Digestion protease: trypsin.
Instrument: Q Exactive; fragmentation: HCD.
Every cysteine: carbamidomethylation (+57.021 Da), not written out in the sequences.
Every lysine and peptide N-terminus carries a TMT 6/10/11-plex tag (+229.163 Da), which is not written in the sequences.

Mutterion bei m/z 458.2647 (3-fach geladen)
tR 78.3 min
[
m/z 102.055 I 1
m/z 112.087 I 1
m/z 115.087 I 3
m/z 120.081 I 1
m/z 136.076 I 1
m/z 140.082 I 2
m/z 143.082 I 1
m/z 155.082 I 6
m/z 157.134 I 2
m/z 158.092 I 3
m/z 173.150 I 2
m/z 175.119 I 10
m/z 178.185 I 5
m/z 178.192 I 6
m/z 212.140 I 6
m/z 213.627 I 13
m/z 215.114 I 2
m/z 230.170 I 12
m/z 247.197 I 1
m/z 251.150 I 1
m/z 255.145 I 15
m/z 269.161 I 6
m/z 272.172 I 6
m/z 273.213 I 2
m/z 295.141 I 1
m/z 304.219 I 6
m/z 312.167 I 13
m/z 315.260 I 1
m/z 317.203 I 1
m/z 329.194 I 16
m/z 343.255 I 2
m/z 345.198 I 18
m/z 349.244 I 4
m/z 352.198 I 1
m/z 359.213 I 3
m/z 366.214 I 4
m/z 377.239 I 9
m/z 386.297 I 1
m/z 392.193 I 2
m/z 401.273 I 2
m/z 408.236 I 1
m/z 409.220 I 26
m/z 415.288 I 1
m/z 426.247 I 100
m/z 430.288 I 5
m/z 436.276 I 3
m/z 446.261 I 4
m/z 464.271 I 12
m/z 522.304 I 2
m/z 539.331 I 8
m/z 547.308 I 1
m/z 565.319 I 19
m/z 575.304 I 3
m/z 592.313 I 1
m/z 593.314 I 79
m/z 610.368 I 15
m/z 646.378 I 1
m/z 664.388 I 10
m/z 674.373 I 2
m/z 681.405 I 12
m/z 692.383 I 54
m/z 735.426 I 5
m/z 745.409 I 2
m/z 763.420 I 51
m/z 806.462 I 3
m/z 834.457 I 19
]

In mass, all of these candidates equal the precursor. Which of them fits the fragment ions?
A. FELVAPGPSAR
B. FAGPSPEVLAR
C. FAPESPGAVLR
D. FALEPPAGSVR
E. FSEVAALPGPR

E = FSEVAALPGPR.

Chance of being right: 0.99
Fragment assignments:
Imm-E: 102.055
Imm-R-NH3: 112.087
int(AA-CO): 115.087
Imm-F: 120.081
int(AA): 143.082
int(PG): 155.082
y1-NH3: 158.092
y1: 175.119
y4(2+): 213.627
cleaved tag: 230.170
y2-NH3: 255.145
y2: 272.172
y3-NH3: 312.167
y3: 329.194
a1: 349.244
b1: 377.239
y4-H2O: 408.236
y4-NH3: 409.220
y4: 426.247
a2: 436.276
b2-H2O: 446.261
b2: 464.271
y5-NH3: 522.304
y5: 539.331
a3: 565.319
b3-H2O: 575.304
b3: 593.314
y6: 610.368
a4: 664.388
b4-H2O: 674.373
y7: 681.405
b4: 692.383
a5: 735.426
b5-H2O: 745.409
b5: 763.420
a6: 806.462
b6: 834.457